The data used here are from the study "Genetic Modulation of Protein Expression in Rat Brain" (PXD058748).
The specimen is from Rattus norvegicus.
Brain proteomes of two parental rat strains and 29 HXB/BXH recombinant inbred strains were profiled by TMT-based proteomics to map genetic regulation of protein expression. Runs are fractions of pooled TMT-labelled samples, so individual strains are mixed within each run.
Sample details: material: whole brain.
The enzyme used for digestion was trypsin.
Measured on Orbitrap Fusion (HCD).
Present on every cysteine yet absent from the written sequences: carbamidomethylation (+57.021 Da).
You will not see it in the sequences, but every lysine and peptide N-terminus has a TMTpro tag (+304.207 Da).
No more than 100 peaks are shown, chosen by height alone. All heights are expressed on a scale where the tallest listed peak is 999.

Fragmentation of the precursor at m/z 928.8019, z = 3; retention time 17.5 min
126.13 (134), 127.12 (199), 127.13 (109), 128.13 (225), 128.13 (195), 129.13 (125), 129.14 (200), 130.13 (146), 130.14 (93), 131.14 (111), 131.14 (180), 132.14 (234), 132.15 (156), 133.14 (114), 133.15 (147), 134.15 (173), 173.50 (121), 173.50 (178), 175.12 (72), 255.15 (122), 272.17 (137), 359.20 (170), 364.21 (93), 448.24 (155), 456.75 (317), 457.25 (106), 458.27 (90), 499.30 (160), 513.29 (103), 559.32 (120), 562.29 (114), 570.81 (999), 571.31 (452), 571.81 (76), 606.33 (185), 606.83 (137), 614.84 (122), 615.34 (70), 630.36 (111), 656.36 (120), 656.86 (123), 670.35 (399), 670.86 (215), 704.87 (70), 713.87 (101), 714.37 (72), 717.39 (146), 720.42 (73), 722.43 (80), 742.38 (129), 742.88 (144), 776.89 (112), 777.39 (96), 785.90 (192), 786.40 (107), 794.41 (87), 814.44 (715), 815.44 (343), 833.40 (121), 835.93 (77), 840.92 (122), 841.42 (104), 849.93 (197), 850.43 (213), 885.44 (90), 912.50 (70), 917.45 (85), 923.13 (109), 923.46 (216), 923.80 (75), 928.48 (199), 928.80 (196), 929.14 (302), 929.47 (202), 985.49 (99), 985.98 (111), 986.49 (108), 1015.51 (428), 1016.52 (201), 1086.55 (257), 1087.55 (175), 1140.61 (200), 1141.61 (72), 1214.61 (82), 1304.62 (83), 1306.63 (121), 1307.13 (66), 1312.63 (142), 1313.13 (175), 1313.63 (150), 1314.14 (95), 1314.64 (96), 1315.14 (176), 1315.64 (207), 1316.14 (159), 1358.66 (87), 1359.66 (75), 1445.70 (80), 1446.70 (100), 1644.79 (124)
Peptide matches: {"REHANIDAQSGSQASNPSATVSPR": "99%"}
PTMs: only the fixed ones | Theoretical neutral mass: 2783.3871 Da | Error: -1.2 ppm | Explained intensity: 79% | Neutral mass: 2783.384 Da
Fragment matches: y1 +R at 175.12 | y2 +P at 272.17 | y3 +S at 359.20 | y4 +V at 458.27 | y5 +T at 559.32 | y6 +A at 630.36 | y7 +S at 717.39 | y8 +P at 814.44 | y10 +SN at 1015.51 | y11 +A at 1086.55 | y12 +Q at 1214.61 | y14 +GS at 1358.66 | y15 +S at 1445.70 | y17 +AQ at 1644.79 | b3++ +REH at 364.21 | b5 +AN at 912.50 | b5++ at 456.75 | b6++ +I at 513.29 | b7 +D at 1140.61 | b7++ at 570.81 | b8++ +A at 606.33 | b9++ +Q at 670.35 | b10++ +S at 713.87 | b11++ +G at 742.38 | b12++ +S at 785.90 | b13++ +Q at 849.93 | b14++ +A at 885.44 | y2-NH3 at 255.15 | b5-NH3++ at 448.24 | b7-NH3++ at 562.29 | b10-H2O++ at 704.87 | b12-H2O++ at 776.89 | b13-H2O++ at 840.92 | parent-NH3+++ at 923.13 | parent+++ at 928.80 | reporter ion at 126.13 | reporter ion at 127.12 | reporter ion at 127.13 | reporter ion at 128.13 | reporter ion at 128.13 | reporter ion at 129.13 | reporter ion at 129.14 | reporter ion at 130.13 | reporter ion at 130.14 | reporter ion at 131.14 | reporter ion at 131.14 | reporter ion at 132.14 | reporter ion at 132.15 | reporter ion at 133.14 | reporter ion at 133.15 | reporter ion at 134.15 | b5++ isotope at 457.25 | b7++ isotope at 571.31 | b7++ 2nd isotope at 571.81 | b8++ isotope at 606.83 | b9++ isotope at 670.86 | b10++ isotope at 714.37 | b11++ isotope at 742.88 | b12-H2O++ isotope at 777.39 | b12++ isotope at 786.40 | y8 isotope at 815.44 | b13-H2O++ isotope at 841.42 | b13++ isotope at 850.43 | parent-NH3+++ isotope at 923.46 | parent-NH3+++ 2nd isotope at 923.80 | parent+++ isotope at 929.14 | parent+++ 2nd isotope at 929.47 | y10 isotope at 1016.52 | y11 isotope at 1087.55 | b7 isotope at 1141.61 | y14 isotope at 1359.66 | y15 isotope at 1446.70